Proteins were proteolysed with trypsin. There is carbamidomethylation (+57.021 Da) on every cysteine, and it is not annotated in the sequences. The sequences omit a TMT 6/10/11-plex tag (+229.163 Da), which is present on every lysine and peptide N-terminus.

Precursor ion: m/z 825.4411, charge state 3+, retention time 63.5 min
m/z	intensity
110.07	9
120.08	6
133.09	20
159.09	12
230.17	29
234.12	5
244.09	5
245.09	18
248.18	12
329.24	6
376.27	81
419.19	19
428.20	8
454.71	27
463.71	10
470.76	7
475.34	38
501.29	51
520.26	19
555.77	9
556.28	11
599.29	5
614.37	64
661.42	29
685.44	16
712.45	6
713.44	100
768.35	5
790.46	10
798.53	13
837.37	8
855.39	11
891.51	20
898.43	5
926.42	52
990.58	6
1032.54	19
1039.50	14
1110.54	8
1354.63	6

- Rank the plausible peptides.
    TYGCGSAIASSSLVTEWVK	almost certain

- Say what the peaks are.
  376.27 [y_1] | 475.34 [y_2] | 661.42 [y_3] | 790.46 [y_4] | 891.51 [y_5] | 990.58 [y_6] | 768.35 [b_5] | 855.39 [b_6] | 926.42 [b_7] | 1039.50 [b_8] | 1110.54 [b_9] | 837.37 [b_6-H2O] | 898.43 [a_7] | 159.09 [Imm-W] | 230.17 [cleaved tag]